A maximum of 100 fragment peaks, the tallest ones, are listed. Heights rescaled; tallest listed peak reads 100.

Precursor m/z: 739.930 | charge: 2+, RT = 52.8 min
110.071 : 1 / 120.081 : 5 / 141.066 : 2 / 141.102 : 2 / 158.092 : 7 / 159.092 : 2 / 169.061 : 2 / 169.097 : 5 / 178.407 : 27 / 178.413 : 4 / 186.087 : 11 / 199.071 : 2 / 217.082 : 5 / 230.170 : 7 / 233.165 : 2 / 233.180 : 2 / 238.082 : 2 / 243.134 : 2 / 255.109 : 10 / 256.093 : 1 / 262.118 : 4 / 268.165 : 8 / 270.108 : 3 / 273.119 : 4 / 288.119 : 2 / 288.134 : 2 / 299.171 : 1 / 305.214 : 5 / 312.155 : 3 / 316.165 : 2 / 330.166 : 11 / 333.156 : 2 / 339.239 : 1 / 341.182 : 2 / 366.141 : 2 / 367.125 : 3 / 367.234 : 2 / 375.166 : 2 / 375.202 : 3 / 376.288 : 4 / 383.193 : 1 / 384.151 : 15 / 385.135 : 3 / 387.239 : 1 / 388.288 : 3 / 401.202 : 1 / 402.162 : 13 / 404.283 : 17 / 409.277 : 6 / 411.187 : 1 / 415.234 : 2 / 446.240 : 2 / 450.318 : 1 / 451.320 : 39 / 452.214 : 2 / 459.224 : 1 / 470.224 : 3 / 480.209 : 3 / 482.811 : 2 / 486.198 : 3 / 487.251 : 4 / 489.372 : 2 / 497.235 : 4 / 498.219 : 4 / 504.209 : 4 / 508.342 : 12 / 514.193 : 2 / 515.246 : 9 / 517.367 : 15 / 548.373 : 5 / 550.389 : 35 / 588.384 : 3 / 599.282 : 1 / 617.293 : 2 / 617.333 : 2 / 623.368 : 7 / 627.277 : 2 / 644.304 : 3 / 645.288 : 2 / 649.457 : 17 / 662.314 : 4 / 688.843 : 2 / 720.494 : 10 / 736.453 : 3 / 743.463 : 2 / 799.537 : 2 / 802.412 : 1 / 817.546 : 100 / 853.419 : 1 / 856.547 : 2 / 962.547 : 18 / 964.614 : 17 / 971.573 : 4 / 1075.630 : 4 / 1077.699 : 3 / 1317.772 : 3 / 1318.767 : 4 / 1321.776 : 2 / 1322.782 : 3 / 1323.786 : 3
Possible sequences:
1) NASELFPAVVK(+304.21) 99%
Chemical formula: C62[13C]7H112N14[15N]2O19
Explained intensity: 63%
Bonds covered: 9 of 10
Protein match: AP-3 complex subunit beta-1 (AP3B1, O00203)
Fragment annotation: 120.081 (Imm-F), 141.102 (int PA-CO), 158.092 (a2), 169.061 (b2-NH3), 169.097 (int PA), 186.087 (b2), 199.071 (int SE-H2O), 217.082 (int SE), 243.134 (int EL), 255.109 (b3-H2O), 256.093 (b3-NH3), 268.165 (int PAV), 270.108 (int ASE-H2O), 273.119 (b3), 288.119 (int ASE), 305.214 (cleaved tag), 312.155 (int SEL-H2O), 316.165 (int FPA), 330.166 (int SEL), 367.234 (int PAVV), 384.151 (b4-H2O), 385.135 (b4-NH3), 401.202 (int ASEL), 402.162 (b4), 409.277 (y5^2), 415.234 (int FPAV), 451.320 (y1), 482.811 (y6^2), 487.251 (a5), 497.235 (b5-H2O), 498.219 (b5-NH3), 515.246 (b5), 550.389 (y2), 644.304 (b6-H2O), 645.288 (b6-NH3), 649.457 (y3), 662.314 (b6), 720.494 (y4), 817.546 (y5), 964.614 (y6), 1077.699 (y7)

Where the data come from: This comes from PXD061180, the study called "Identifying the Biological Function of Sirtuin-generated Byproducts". Sample origin: Homo sapiens. Conditions of this sample: strain: HCT116; material: cell lysate; extract: soluble fraction after 48-58 °C heat gradient; multiplexed treatments: water control, O-acetyl-ADP-ribose, ADP-ribose, nicotinamide, NAD, AMP (1 mM each). Digested with trypsin. The measurements used Orbitrap Fusion Lumos as the mass spectrometer and HCD for fragmentation.